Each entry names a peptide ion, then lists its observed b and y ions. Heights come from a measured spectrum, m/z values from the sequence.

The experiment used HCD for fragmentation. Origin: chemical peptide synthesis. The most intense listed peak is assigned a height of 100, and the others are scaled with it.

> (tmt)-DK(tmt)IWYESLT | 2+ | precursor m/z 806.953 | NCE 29
120.066 1 y1
233.150 3 y2
345.197 11 b1
501.313 24 b4++
582.845 27 b5++
647.366 67 b6++
690.882 100 b7++
702.455 3 b2
747.424 52 b8++
815.539 5 b3
1001.618 3 b4
1164.682 2 b5
1268.709 2 y8
1293.724 2 b6
1380.756 1 b7

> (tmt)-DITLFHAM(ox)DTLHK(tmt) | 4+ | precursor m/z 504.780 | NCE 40
257.171 66 y2++
313.713 7 y3++
345.197 28 b1
364.237 6 y4++
376.276 100 y1
399.880 2 y8+++
421.750 5 y5++
458.281 35 b2
478.774 28 b6++
495.268 1 y6++
513.335 71 y2
514.292 9 b7++
530.787 5 y7++
559.329 75 b3
587.810 4 b8++
599.316 3 y8++
626.419 11 y3
645.323 8 b9++
672.413 60 b4
672.850 1 y9++
695.847 1 b10++
727.466 6 y4
819.481 50 b5
842.493 6 y5
956.540 3 b6
989.529 1 y6

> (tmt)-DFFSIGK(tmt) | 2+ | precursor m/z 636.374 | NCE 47
345.197 100 b1
376.276 13 y1
433.297 27 y2
464.279 26 y6++
492.266 28 b2
546.381 7 y3
633.413 7 y4
639.334 17 b3
726.366 14 b4
780.482 2 y5
839.450 1 b5
927.550 2 y6

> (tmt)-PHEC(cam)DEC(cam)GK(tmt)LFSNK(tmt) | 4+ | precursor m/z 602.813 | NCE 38
232.645 38 b2++
297.166 35 b3++
327.223 4 b1
376.276 33 y1
377.181 25 b4++
434.695 100 b5++
464.282 69 b2
490.319 29 y2
499.216 34 b6++
524.583 45 b9+++
577.351 81 y3
579.231 8 b7++
593.324 39 b3
597.884 10 y6++
607.742 4 b8++
626.395 54 y7++
706.410 51 y8++
724.419 44 y4
753.355 3 b4
770.932 24 y9++
786.371 17 b9++
828.445 17 y10++
837.503 13 y5
842.913 7 b10++
868.382 16 b5
908.460 10 y11++
997.425 10 b6

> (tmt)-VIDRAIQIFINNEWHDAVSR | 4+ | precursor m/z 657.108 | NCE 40
175.119 29 y1
262.151 10 y2
329.239 12 b1
342.675 42 y6++
357.229 5 b4++
361.219 9 y3
392.748 3 b5++
432.257 73 y4
435.714 4 y7++
442.323 4 b2
449.290 11 b6++
513.319 62 b7++
547.283 92 y5
557.257 2 y9++
557.350 14 b3
569.861 75 b8++
643.395 100 b9++
684.342 77 y6
699.937 42 b10++
713.451 2 b4
732.058 6 b16+++
756.959 60 b11++
784.488 2 b5
813.980 43 b12++
870.422 33 y7
878.501 32 b13++
897.572 5 b6
999.464 7 y8
1025.630 10 b7
1113.507 5 y9
1138.715 10 b8
1227.550 7 y10
1285.783 10 b9
1398.867 4 b10
1512.910 2 b11

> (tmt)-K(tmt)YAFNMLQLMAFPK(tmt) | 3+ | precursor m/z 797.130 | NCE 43
237.168 3 y2++
294.218 4 b1++
375.749 6 b2++
376.276 29 y1
411.268 15 b3++
473.328 100 y2
484.802 20 b4++
541.824 88 b5++
587.428 8 b1
607.344 44 b6++
620.397 13 y3
663.886 20 b7++
691.434 11 y4
727.915 15 b8++
750.491 3 b2
784.457 2 b9++
821.529 5 b3
822.474 6 y5
935.559 2 y6
968.597 3 b4
1082.640 9 b5
1213.680 3 b6
1326.764 2 b7

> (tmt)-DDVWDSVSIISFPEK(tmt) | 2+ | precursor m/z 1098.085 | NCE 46
345.197 18 b1
376.276 23 y1
460.224 100 b2
505.318 3 y2
559.292 25 b3
602.371 27 y3
745.372 6 b4
749.440 5 y4
836.472 2 y5
860.399 29 b5
947.431 13 b6
1046.499 3 b7
1133.531 3 b8

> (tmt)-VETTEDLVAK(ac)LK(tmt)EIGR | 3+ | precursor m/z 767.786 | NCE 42
173.116 2 y3++
175.119 40 y1
232.140 19 y2
329.239 47 b1
345.224 42 y3
416.266 4 y5++
458.281 45 b2
472.808 6 y6++
474.267 15 y4
557.861 10 y7++
559.329 22 b3
593.379 14 y8++
642.914 8 y9++
660.377 18 b4
699.456 31 y10++
756.969 6 y11++
789.419 13 b5
821.490 3 y12++
831.525 11 y5
872.014 3 y13++
904.446 100 b6
914.545 4 b12++
922.538 5 y14++
944.609 14 y6
979.067 7 b13++
987.059 6 y15++
1017.530 26 b7
1064.119 7 b15++
1114.715 11 y7
1116.599 14 b8
1185.752 29 y8
1187.636 6 b9
1284.820 10 y9
1357.741 4 b10
1397.904 5 y10
1512.931 4 y11
1641.974 2 y12
1743.021 1 y13

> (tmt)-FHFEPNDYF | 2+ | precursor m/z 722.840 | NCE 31
166.086 3 y1
329.150 6 y2
377.239 7 b1
395.708 11 b4++
444.234 8 b5++
501.256 7 b6++
514.298 24 b2
558.769 70 b7++
640.301 4 b8++
655.272 11 y5
661.366 22 b3
790.409 100 b4
1001.504 4 b6
1116.531 18 b7
1279.594 3 b8

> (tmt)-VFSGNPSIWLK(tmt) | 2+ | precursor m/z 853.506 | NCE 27
329.239 92 b1
376.276 84 y1
476.307 39 b2
489.360 46 y2
563.339 25 b3
620.361 19 b4
675.439 79 y3
734.403 100 b5
788.523 10 y4
875.555 8 y5
918.488 15 b7
972.608 87 y6
1031.572 41 b8
1086.651 12 y7
1143.672 19 y8
1217.652 27 b9
1230.704 21 y9
1330.736 26 b10
1377.773 45 y10